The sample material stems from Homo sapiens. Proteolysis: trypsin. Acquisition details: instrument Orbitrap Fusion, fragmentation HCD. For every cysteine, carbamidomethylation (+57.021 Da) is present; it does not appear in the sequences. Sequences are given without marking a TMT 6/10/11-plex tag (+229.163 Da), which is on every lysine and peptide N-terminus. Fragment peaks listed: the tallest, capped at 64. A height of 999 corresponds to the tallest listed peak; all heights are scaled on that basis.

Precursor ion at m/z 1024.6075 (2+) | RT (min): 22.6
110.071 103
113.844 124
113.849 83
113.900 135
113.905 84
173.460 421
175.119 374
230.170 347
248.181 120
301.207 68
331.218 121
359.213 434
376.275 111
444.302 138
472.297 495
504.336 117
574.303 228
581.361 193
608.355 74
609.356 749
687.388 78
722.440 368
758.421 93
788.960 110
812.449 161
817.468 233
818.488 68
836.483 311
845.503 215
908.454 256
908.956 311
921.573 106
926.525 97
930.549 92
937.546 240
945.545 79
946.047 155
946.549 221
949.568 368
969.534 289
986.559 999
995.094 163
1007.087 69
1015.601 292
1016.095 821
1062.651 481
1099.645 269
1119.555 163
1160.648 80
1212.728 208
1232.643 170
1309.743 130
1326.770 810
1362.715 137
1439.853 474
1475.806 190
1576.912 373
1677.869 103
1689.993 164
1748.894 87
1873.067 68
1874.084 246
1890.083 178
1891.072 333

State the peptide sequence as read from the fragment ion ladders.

The 2+ precursor ion, m/z 1024.6075, has neutral mass 2047.200 Da.

Stepping through the y ions from the C-terminus, beginning from water plus a proton (19.018):
y1 175.119: +156.101 = R
y(n) 986.559: +811.440 = a gap that this step does not resolve
y(n) 1099.645: +113.086 = L/I
y(n) 1212.728: +113.083 = L/I
y(n) 1326.770: +114.042 = N
y(n) 1439.853: +113.083 = L/I
y(n) 1576.912: +137.059 = H
y(n) 1689.993: +113.081 = L/I
Taking the last y ion from MH+ leaves 358.21 = E with the terminal +229.16

b series (read from the N-terminus; start 1.007, a proton):
b1 359.213: +358.206 = E with the terminal +229.16
b2 472.297: +113.084 = L/I
b3 609.356: +137.059 = H
b4 722.440: +113.084 = L/I
b5 836.483: +114.043 = N
b6 949.568: +113.085 = L/I
b7 1062.651: +113.083 = L/I
b(n) 1874.084: +811.433 = a gap that this step does not resolve
Interval from the last b ion to the full peptide (MH+ less H2O): 156.11 = R

The steps fix ELHLNLL[gap 811.433]R, where a mass stands for residues that they leave open. Any L could be I.

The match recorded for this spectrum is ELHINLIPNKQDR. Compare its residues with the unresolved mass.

- PNK(tmt)QD: calculated 811.439, observed 811.433
Its calculated mass is 2047.194 Da, and the precursor gives 2047.200.

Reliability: 99%
Ions assigned:
ion	m/z
y(1)	175.119
y(6)	986.559
y(7)	1099.645
y(8)	1212.728
y(9)	1326.770
y(10)	1439.853
y(11)	1576.912
y(11)++	788.960
y(12)	1689.993
y(12)++	845.503
b(1)	359.213
b(2)	472.297
b(3)	609.356
b(4)	722.440
b(5)	836.483
b(6)	949.568
b(7)	1062.651
b(12)	1874.084
b(12)++	937.546
y(6)-NH3	969.534
y(9)-NH3	1309.743
a(1)	331.218
a(2)	444.302
a(3)	581.361
a(6)	921.573
prec-H2O++	1015.601
prec-NH3++	1016.095
int(PNKQD)	812.449
immonium H	110.071
cleaved tag	230.170
Another precursor seems to contribute: AASDIAMTELPPTHPIR, 2+, precursor 1025.06. Ions: b(4) 574.303, b(5) 687.388, b(6) 758.421, y(7) 817.468, y(8) 930.549, b(9) 1119.555, y(10) 1160.648, b(10) 1232.643, y(12) 1362.715, y(13) 1475.806, y(15) 1677.869, y(16) 1748.894